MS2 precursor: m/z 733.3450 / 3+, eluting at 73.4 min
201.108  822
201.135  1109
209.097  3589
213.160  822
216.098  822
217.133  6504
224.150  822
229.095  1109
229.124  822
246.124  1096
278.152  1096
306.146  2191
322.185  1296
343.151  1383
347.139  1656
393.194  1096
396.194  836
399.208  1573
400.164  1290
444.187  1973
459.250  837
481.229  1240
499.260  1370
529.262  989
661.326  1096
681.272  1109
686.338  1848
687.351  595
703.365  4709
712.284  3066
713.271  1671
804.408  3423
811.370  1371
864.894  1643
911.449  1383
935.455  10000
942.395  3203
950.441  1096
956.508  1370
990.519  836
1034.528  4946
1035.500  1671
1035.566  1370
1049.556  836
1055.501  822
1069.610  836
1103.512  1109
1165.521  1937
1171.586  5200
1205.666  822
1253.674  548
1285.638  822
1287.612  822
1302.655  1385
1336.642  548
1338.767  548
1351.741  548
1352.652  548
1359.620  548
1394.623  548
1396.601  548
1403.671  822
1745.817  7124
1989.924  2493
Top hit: [Gln->pyro-Glu]-QPPFPMNTMHVMTPFHFR
Estimated probability: 0.99
Modifications: cyclisation to pyroglutamate on the N-terminus | Explained intensity: 47% | Bonds covered: 11 of 17 | Residues the ladder does not order: Q1-P2, P5-N7, T8-M9, P14-F15, F17-R18
Fragment assignments: 935.46: y7, 1745.82: y14, 1171.59: y9, 1034.53: y8, 703.37: y5, 804.41: y6, 1989.92: y16, 306.15: b3, 686.34: y5-NH3, 1035.50: y17-NH3^2, 347.14: int(MNT), 864.89: y14-NH3^2, 322.19: y2, 278.15: a3, 459.25: y3, 216.10: int(NT), 1403.67: y11, 1394.62: b12

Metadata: The biological source of the sample is Oncorhynchus mykiss. Conditions of this sample: material: posterior intestinal mucosa; treatment: Yersinia ruckeri biotype 2 (A7959-11) bath exposure; time: 3 days post exposure; extract: FASP tryptic digest. Proteins were digested with trypsin. The mass spectrometer used for acquisition was TripleTOF 5600.